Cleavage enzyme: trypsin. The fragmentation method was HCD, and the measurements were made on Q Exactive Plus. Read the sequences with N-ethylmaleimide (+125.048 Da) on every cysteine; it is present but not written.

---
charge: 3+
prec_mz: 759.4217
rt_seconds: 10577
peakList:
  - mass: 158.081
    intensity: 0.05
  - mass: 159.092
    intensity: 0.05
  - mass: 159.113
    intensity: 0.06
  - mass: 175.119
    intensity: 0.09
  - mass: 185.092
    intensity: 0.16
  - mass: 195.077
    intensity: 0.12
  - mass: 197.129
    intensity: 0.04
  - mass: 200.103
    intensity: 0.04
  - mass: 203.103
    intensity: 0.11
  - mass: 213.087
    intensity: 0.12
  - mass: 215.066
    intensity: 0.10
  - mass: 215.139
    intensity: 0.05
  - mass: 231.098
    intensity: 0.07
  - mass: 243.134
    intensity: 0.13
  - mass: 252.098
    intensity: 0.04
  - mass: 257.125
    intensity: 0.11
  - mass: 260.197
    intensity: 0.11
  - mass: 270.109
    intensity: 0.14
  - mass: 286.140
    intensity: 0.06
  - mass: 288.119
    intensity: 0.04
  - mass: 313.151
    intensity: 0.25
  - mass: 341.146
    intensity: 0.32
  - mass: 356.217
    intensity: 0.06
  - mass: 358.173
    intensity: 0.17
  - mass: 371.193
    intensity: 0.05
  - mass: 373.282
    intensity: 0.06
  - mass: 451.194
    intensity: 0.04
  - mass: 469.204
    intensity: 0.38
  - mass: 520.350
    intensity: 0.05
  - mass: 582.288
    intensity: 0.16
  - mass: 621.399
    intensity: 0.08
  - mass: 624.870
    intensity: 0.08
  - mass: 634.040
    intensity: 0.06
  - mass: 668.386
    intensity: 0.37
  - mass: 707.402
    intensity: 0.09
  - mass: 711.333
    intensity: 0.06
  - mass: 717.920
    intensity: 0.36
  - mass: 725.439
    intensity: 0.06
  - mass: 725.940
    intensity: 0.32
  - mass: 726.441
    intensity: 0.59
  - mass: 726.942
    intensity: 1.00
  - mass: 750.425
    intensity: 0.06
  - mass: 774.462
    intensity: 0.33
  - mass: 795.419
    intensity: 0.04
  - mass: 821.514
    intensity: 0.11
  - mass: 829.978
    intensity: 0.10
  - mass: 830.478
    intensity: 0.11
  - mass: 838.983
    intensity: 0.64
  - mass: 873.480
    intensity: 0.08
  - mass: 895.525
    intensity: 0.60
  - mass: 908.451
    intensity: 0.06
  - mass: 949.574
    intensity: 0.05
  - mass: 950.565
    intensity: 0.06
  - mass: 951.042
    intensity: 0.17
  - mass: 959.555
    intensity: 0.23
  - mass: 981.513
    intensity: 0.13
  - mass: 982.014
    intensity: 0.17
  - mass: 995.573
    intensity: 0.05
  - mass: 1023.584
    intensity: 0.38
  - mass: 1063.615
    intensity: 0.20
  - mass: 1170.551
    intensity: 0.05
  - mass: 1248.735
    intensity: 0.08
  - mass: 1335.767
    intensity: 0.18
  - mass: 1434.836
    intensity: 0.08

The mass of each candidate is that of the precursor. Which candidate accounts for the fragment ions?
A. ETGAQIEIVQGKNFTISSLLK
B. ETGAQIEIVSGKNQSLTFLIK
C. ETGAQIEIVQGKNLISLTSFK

The answer is B.

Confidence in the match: 99%
Fragment annotation: 260.20 y2 | 373.28 y3 | 520.35 y4 | 621.40 y5 | 821.51 y7 | 949.57 y8 | 1063.62 y9 | 1248.74 y11 | 624.87 y11^2 | 1335.77 y12 | 668.39 y12^2 | 1434.84 y13 | 717.92 y13^2 | 774.46 y14^2 | 838.98 y15^2 | 895.53 y16^2 | 959.56 y17^2 | 1023.58 y19^2 | 231.10 b2 | 288.12 b3 | 829.98 y15-H2O^2 | 830.48 y15-NH3^2 | 951.04 y17-NH3^2 | 213.09 b2-H2O | 270.11 b3-H2O | 341.15 b4-H2O | 469.20 b5-H2O | 582.29 b6-H2O | 711.33 b7-H2O | 203.10 a2 | 197.13 internal LT-H2O | 200.10 internal AQ | 215.14 internal LT | 243.13 internal IE | 257.13 internal GAQ | 356.22 internal IEI | 358.17 internal TGAQ | 371.19 internal QIE